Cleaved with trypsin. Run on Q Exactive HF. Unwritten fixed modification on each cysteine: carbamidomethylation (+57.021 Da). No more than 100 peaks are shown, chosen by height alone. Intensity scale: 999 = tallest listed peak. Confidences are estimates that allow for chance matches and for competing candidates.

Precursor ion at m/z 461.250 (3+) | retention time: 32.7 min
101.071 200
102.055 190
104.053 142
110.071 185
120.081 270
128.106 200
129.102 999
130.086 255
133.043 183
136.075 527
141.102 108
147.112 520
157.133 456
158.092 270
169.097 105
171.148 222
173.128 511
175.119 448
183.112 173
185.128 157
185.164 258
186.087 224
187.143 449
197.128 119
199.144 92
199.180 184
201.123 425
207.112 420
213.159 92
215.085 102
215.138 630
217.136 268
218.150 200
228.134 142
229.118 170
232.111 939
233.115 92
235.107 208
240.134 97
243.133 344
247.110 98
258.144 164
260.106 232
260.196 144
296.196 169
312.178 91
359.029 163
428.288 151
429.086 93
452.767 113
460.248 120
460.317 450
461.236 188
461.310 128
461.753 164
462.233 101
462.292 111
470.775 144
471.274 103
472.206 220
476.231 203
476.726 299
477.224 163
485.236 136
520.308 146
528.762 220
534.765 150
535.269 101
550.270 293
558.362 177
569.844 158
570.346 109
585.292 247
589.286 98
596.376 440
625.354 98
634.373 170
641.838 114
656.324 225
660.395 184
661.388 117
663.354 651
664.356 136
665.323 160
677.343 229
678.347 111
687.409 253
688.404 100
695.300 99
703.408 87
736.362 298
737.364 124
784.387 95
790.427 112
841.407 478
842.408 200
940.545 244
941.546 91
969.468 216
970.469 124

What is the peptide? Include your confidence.
VTLVQGQALCHR (secure)

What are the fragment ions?
101.071 [Imm-Q], 110.071 [Imm-H], 133.043 [Imm-C(cam)], 158.092 [y1-NH3], 173.128 [a2], 175.119 [y1], 183.112 [b2-H2O], 201.123 [b2], 296.196 [b3-H2O], 312.178 [y2], 472.206 [y3], 476.726 [y8-NH3++], 477.224 [y8-NH3++ iso1], 485.236 [y8++], 534.765 [y9++], 535.269 [y9++ iso1], 585.292 [y4], 641.838 [y11++], 656.324 [y5], 784.387 [y6], 841.407 [y7], 842.408 [y7 iso1], 969.468 [y8], 970.469 [y8 iso1]

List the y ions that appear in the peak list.
y1, y2, y3, y4, y5, y6, y7, y8, y9 and y11.

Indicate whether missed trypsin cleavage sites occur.
None were missed.

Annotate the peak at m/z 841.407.
m/z 841.407 = y7; the last 7 residues (GQALCHR), charge 1+.

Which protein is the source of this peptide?
Actin-binding LIM protein 2 (A0A7M7H5L4), residues 159 to 170; it is shared, with other genes numbering 11.